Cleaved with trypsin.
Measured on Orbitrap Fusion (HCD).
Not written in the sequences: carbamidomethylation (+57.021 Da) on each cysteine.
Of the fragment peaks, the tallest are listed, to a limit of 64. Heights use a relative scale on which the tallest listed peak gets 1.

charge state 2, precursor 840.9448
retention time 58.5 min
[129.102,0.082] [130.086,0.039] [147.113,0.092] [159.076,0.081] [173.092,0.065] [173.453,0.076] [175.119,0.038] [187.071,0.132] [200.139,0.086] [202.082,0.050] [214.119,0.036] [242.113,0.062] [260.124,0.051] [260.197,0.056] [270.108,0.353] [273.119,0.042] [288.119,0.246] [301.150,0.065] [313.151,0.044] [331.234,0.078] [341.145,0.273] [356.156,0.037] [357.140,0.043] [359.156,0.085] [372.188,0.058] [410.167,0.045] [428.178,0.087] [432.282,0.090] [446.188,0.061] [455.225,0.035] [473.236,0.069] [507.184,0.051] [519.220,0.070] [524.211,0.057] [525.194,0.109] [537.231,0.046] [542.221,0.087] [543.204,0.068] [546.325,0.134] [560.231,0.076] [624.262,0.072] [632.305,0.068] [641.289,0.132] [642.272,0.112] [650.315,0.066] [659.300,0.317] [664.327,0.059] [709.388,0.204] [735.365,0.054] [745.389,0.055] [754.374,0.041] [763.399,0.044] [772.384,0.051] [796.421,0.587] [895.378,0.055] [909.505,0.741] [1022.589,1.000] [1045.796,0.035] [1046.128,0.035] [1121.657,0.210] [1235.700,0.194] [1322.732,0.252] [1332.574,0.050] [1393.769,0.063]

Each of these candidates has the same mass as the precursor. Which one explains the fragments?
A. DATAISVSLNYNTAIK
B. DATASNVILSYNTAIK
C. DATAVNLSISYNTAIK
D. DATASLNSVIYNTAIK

B, namely DATASNVILSYNTAIK.

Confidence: 99%
Annotation: y1-H2O = 129.102; y1-NH3 = 130.086; y1 = 147.113; a2 = 159.076; int. AT = 173.092; b2 = 187.071; int. SN = 202.082; int. NV = 214.119; a3 = 260.124; y2 = 260.197; b3-H2O = 270.108; int. ASN = 273.119; b3 = 288.119; int. SNV = 301.150; y3 = 331.234; b4-H2O = 341.145; b4 = 359.156; int. ASNV = 372.188; b5-H2O = 428.178; y4 = 432.282; b5 = 446.188; b6-H2O = 542.221; b6-NH3 = 543.204; y5 = 546.325; b6 = 560.231; b7-H2O = 641.289; b7-NH3 = 642.272; b7 = 659.300; y6 = 709.388; b8-H2O = 754.374; b8 = 772.384; y7 = 796.421; y8 = 909.505; y9 = 1022.589; y10 = 1121.657; y11 = 1235.700; y12 = 1322.732; y13 = 1393.769